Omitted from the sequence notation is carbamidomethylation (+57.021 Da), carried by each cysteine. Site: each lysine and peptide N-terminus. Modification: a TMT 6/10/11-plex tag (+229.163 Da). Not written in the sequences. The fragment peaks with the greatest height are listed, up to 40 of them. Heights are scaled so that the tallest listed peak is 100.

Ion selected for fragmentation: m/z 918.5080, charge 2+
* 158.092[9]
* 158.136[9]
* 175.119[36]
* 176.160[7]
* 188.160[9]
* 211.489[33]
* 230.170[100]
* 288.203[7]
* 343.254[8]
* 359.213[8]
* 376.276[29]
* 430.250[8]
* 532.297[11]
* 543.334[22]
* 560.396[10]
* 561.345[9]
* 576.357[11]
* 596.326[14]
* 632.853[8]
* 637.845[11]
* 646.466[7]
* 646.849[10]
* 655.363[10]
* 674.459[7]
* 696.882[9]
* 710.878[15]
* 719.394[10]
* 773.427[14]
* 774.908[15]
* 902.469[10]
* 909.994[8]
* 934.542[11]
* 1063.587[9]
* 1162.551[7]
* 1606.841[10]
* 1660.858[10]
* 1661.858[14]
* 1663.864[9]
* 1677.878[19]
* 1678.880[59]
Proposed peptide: SKMEEQTQQIR [high, 99%]
Modified residues: only the fixed ones
Formula: C71[13C]8H136N20[15N]2O25S
Precursor error: +2.1 ppm
Matched intensity: 48%
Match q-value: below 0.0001
Fragment assignments:
158.092  y(1)-NH3
175.119  y(1)
230.170  intact tag
288.203  y(2)
532.297  b(5)++
596.326  b(6)++
637.845  b(7)-H2O++
646.466  a(2)
646.849  b(7)++
674.459  b(2)
710.878  b(8)++
773.427  y(6)
774.908  b(9)++
902.469  y(7)
909.994  parent-NH3++
934.542  b(4)
1063.587  b(5)
1162.551  y(9)

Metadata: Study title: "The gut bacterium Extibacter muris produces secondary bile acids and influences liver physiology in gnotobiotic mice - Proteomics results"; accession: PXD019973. The origin of the sample is Mus musculus. Sample details: material: liver. enzyme=trypsin. Acquired on Q Exactive HF.